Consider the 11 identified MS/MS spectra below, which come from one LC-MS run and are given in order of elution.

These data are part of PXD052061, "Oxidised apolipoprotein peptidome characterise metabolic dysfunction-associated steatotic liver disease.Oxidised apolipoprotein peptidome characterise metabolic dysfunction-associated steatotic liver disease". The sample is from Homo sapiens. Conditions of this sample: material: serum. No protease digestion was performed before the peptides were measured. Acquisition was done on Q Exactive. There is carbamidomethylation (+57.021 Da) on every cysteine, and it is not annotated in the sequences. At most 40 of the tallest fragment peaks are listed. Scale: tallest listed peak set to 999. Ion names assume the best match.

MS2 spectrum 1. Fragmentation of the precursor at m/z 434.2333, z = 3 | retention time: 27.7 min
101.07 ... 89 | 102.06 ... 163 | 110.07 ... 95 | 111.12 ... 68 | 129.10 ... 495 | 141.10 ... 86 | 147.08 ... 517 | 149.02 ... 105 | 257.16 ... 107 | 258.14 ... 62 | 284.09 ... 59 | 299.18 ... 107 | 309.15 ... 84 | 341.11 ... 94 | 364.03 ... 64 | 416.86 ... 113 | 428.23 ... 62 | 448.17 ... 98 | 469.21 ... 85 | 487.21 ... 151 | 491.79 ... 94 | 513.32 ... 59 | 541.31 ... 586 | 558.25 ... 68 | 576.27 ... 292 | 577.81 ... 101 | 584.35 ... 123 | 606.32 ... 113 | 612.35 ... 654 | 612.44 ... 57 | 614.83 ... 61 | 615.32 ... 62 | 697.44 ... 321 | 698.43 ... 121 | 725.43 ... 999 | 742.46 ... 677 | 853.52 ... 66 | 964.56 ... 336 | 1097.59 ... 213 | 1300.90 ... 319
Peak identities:
147.08: y1 +Q
576.27: y6
129.10: b2^2 +KK
725.43: b7
491.79: b10^2 +SLG
1097.59: b11 +D
577.81: b12^2 +G
558.25: y6-H2O
964.56: b10-H2O
697.44: a7
428.23: precursor-H2O^3
258.14: internal SLG
101.07: immonium Q
Best match: KKGSPQVSLGDGQ [90%]

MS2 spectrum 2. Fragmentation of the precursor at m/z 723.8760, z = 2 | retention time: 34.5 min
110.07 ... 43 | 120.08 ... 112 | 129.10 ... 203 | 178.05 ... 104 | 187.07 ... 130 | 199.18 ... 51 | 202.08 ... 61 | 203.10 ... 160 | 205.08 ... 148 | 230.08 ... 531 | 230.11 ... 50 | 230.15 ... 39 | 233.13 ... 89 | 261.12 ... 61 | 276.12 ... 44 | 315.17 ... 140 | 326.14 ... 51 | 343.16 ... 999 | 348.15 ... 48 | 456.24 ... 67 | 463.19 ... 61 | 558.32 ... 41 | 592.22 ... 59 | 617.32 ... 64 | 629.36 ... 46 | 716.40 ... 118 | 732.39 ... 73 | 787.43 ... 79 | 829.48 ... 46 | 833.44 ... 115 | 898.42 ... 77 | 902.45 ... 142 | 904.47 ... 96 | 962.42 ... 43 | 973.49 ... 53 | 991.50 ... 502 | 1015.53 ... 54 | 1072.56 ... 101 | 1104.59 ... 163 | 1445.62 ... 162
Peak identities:
205.08: y2 +DA
276.12: y3 +A
732.39: y7
833.44: y8 +T
904.47: y9 +A
991.50: y10 +S
1104.59: y11 +I
230.08: b2 +ND
343.16: b3 +L
456.24: b4 +I
1072.56: b10
187.07: y2-H2O
973.49: y10-H2O
326.14: b3-NH3
202.08: a2
315.17: a3
230.11: internal TQ
230.15: internal TK
Best match: NDLISATKTQVADA [99%]

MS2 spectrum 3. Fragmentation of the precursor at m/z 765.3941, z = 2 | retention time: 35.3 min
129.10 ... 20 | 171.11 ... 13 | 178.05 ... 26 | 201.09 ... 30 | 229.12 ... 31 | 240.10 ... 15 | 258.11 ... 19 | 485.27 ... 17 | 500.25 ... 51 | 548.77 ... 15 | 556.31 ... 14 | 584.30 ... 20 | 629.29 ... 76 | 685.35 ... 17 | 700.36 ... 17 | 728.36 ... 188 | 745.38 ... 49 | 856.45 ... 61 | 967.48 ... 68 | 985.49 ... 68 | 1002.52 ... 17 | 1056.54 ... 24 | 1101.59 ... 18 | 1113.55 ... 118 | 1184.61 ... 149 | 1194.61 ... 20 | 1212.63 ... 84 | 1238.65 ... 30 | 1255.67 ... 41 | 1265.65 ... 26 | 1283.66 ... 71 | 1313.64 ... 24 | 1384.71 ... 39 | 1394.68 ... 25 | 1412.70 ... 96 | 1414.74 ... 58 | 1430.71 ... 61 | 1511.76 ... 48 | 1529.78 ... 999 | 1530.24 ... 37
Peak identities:
1414.74: y12
500.25: b4
629.29: b5 +E
728.36: b6 +V
856.45: b7 +K
985.49: b8 +E
1113.55: b9 +Q
1212.63: b10 +V
1283.66: b11 +A
1412.70: b12 +E
229.12: y2-H2O
967.48: b8-H2O
548.77: b9-NH3^2
1194.61: b10-H2O
1265.65: b11-H2O
1394.68: b12-H2O
700.36: a6
1255.67: a11
1384.71: a12
1529.78: precursor
485.27: internal VKEQ
Best match: DRLDEVKEQVAEV [99%]

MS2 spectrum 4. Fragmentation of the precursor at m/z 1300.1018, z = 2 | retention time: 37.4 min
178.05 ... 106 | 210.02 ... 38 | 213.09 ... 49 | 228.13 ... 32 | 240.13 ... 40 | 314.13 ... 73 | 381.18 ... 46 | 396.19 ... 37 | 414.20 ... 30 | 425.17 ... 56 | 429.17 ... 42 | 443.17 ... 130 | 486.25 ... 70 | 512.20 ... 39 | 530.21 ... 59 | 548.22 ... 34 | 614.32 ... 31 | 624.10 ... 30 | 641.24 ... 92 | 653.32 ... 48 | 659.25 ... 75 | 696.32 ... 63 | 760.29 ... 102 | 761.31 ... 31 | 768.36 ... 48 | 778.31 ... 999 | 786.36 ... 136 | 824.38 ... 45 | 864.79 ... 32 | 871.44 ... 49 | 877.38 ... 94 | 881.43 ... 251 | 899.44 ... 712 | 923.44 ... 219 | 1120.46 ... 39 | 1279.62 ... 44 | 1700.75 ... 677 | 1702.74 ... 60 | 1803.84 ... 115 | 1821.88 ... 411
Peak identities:
778.31: y7
877.38: y8 +V
1120.46: y10 +DQ
1700.75: y16
414.20: b4
786.36: b7 +KED
899.44: b8 +I
1279.62: b12
1821.88: b17
548.22: y5-H2O
760.29: y7-H2O
396.19: b4-H2O
653.32: b6-H2O
768.36: b7-H2O
881.43: b8-H2O
213.09: internal PD
228.13: internal VQ
314.13: internal PDT
381.18: internal PPAD
443.17: internal PDTE
486.25: internal KEDI
530.21: internal PDTES
659.25: internal PDTESE
Best match: EGVQKEDIPPADLSDQVPDTESET [90%]

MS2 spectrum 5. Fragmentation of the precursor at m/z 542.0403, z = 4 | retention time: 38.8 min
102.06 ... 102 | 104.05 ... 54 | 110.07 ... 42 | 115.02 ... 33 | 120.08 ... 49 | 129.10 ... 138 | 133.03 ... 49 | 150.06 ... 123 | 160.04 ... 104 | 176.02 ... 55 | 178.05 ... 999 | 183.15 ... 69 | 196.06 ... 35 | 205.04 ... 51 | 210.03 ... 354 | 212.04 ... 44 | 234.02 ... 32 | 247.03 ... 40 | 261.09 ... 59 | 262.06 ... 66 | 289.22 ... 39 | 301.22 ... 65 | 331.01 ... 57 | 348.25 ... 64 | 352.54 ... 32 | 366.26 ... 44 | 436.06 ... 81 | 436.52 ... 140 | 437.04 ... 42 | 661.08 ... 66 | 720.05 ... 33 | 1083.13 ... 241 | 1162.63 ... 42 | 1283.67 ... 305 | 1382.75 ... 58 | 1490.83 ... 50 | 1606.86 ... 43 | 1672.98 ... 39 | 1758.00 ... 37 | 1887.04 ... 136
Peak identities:
150.06: y1 +M
1162.63: b9
1490.83: b12 +KLS
1758.00: b15 +PLG
1887.04: b16 +E
261.09: y2-H2O
102.06: immonium E
104.05: immonium M
110.07: immonium H
Best match: RQKLHELQEKLSPLGEEM [90%]

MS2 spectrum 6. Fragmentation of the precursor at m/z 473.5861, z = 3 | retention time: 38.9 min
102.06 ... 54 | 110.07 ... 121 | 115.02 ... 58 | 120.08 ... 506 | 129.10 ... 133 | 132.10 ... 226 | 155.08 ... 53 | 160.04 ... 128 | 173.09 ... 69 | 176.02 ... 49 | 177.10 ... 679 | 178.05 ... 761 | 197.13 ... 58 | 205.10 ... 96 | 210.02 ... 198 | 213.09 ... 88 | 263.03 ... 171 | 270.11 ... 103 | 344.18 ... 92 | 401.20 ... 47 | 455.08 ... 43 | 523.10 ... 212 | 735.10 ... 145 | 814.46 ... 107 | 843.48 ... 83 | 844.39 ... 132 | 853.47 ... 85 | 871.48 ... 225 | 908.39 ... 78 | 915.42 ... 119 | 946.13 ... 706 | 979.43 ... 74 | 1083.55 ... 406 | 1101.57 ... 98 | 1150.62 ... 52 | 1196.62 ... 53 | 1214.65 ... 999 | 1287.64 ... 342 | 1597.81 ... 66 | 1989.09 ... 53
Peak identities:
132.10: y1 +L
344.18: y3 +PD
401.20: y4 +G
1214.65: y11
205.10: b2 +GF
871.48: b8
1287.64: b12
1196.62: y11-H2O
853.47: b8-H2O
177.10: a2
843.48: a8
155.08: internal GP
213.09: internal PD
270.11: internal GPD
120.08: immonium F
Best match: GFPRGDKLFGPDL [90%]

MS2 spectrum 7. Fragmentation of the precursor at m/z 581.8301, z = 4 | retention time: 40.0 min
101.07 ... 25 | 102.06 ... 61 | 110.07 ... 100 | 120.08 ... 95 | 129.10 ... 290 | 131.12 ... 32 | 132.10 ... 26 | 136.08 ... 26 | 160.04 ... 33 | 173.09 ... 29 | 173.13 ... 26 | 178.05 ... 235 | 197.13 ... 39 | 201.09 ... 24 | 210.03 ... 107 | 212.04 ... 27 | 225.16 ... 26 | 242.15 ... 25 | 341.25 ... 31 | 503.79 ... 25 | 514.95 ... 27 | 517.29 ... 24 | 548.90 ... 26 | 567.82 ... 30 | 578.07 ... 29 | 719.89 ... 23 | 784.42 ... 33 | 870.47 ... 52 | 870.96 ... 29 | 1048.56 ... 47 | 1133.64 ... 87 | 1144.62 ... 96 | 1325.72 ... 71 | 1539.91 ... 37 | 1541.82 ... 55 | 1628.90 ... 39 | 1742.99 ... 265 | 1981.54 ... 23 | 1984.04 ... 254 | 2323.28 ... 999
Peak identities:
132.10: y1 +L
1325.72: y11
719.89: y12^2 +L
784.42: y13^2 +E
870.47: y15^2 +AT
1984.04: y17 +PF
341.25: b3 +KLV
225.16: b2-NH3
102.06: immonium E
110.07: immonium H
120.08: immonium F
Best match: KLVPFATELHERLAKDSEKL [90%]

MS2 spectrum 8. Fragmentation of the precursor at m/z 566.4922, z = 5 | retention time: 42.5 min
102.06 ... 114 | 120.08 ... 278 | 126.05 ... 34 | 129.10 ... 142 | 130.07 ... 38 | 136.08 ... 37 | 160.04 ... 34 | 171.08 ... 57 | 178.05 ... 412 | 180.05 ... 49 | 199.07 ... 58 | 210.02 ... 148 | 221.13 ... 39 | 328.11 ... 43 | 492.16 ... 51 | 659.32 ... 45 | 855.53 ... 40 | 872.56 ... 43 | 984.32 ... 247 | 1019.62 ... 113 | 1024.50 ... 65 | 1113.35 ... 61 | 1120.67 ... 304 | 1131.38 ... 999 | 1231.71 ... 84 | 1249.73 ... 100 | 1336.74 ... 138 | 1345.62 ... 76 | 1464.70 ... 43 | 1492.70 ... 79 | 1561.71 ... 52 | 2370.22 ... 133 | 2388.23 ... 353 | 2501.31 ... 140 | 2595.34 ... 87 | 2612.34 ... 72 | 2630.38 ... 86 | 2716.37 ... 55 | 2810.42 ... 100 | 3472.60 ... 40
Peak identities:
872.56: y7
1019.62: y8 +F
1120.67: y9 +T
1336.74: y11 +SE
2388.23: y19
2501.31: y20 +L
2630.38: y21 +E
199.07: b2 +[Gln->pyro-Glu]-QS
328.11: b3 +E
1345.62: b11
855.53: y7-NH3
1231.71: y10-H2O
2370.22: y19-H2O
2612.34: y21-H2O
1561.71: b13-H2O
171.08: a2
102.06: immonium E
120.08: immonium F
Best match: [Gln->pyro-Glu]-QSELSAKM[Oxidation]REWFSETFQKVKEKL [90%]

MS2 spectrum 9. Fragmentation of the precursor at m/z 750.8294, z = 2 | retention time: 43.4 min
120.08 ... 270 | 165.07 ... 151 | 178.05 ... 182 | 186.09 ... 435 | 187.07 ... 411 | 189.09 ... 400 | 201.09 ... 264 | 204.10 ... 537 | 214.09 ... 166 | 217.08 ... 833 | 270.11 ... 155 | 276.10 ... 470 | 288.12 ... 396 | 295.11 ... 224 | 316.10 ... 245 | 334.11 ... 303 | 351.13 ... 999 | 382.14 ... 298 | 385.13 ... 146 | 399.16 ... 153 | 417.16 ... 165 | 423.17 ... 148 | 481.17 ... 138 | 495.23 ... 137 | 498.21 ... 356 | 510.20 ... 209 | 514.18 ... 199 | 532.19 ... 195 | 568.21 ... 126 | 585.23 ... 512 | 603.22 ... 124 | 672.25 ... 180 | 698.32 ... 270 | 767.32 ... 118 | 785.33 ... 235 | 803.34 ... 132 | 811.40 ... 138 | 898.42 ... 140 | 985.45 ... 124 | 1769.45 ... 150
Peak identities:
204.10: y2 +QG
351.13: y3 +M[Oxidation]
498.21: y4 +F
585.23: y5 +S
698.32: y6 +L
811.40: y7 +L
217.08: b2 +SE
288.12: b3 +A
417.16: b4 +E
532.19: b5 +D
603.22: b6 +A
803.34: b8 +SL
186.09: y2-H2O
187.07: y2-NH3
334.11: y3-NH3
481.17: y4-NH3
568.21: y5-NH3
270.11: b3-H2O
514.18: b5-H2O
672.25: b7-H2O
785.33: b8-H2O
985.45: b10-H2O
189.09: a2
201.09: internal EA
276.10: internal M[Oxidation]Q
295.11: internal FM[Oxidation]
382.14: internal SFM[Oxidation]
423.17: internal FM[Oxidation]Q
495.23: internal LSFM[Oxidation]
510.20: internal SFM[Oxidation]Q
120.08: immonium F
Best match: SEAEDASLLSFM[Oxidation]QG [99%]

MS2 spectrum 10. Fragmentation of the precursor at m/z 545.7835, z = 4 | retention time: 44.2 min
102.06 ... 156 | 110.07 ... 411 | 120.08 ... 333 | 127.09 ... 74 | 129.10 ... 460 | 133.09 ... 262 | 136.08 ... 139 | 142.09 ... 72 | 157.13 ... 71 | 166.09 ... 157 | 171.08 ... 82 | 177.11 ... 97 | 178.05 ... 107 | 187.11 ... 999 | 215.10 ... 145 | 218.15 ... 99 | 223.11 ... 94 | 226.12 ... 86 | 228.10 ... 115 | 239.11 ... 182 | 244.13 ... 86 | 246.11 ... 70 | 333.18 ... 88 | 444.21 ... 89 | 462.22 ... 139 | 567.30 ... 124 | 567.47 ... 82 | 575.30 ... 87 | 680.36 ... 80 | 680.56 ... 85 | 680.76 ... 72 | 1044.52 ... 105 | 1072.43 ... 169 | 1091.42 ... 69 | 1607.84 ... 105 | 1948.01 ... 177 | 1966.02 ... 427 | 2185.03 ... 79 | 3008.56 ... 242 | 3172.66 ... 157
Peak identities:
218.15: y2 +KA
333.18: y3 +D
462.22: y4 +E
575.30: y5 +L
1607.84: y14
1966.02: y18
215.10: b2 +DV
444.21: y4-H2O
1948.01: y18-H2O
187.11: a2
228.10: internal SSA-H2O
244.13: internal DK
246.11: internal SSA
102.06: immonium E
120.08: immonium F
Best match: DVSSALDKLKEFGNTLEDKA [90%]

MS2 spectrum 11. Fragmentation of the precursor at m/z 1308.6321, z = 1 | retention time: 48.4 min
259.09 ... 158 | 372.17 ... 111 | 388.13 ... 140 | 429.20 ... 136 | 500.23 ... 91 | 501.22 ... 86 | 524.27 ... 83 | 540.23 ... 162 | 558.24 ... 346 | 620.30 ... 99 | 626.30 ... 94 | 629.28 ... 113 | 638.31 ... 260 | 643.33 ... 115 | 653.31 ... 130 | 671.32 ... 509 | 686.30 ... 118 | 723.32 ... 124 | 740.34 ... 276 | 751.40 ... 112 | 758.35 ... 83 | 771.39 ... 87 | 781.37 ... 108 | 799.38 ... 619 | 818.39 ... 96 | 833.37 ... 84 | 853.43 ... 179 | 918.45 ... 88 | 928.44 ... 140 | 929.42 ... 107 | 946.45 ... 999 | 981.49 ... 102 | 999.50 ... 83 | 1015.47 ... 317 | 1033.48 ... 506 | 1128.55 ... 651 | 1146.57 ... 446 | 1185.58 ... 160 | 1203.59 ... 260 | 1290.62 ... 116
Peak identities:
638.31: y6
751.40: y7 +L
429.20: b4
558.24: b5 +E
671.32: b6 +L
799.38: b7 +Q
946.45: b8 +F
1033.48: b9 +S
1146.57: b10 +L
1203.59: b11 +G
620.30: y6-H2O
653.31: b6-H2O
781.37: b7-H2O
928.44: b8-H2O
929.42: b8-NH3
1015.47: b9-H2O
1128.55: b10-H2O
1185.58: b11-H2O
643.33: a6
771.39: a7
918.45: a8
1290.62: precursor-H2O
259.09: internal EE
372.17: internal LEE
388.13: internal EEE
500.23: internal EELQ
501.22: internal LEEE
Best match: GLEEELQFSLGS [99%]